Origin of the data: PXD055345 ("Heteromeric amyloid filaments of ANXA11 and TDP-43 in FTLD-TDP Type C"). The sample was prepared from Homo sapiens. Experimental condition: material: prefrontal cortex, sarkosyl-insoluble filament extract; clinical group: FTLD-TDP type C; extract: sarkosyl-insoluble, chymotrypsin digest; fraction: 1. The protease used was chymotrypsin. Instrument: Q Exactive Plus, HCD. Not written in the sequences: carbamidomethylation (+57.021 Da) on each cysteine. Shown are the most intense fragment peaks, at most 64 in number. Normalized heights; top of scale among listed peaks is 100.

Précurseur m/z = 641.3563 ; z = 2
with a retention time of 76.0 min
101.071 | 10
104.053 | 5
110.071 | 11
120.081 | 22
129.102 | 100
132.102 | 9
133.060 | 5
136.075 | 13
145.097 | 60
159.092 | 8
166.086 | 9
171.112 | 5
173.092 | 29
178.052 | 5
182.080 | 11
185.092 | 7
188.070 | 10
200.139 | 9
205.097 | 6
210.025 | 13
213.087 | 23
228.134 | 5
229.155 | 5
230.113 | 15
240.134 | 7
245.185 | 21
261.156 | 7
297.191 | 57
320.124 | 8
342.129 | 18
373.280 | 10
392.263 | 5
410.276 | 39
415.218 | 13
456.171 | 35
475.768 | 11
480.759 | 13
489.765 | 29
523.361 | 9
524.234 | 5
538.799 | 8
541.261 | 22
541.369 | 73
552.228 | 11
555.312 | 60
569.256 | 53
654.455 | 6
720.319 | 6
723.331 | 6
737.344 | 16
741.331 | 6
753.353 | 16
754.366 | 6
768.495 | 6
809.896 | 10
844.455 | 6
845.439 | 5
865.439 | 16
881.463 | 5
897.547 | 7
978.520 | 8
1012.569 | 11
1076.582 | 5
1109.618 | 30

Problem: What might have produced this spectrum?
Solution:
1. TAPDENIPAKIL (99%)

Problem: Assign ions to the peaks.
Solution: 541.37 y5, 145.10 a2, 555.31 y10²⁺, 297.19 int. PAK, 569.26 int. PDENI, 410.28 int. IPAK, 456.17 int. PDEN, 1109.62 y10, 173.09 b2, 245.19 y2, 342.13 int. PDE, 1012.57 y9, 373.28 y3, 132.10 y1, 768.50 y7, 654.46 y6, 723.33 b7-H2O

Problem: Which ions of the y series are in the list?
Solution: y1, y2, y3, y5, y6, y7, y9 and y10.

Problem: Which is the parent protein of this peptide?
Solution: DNA topoisomerase 1 (TOP1, P11387), residues 606 to 617.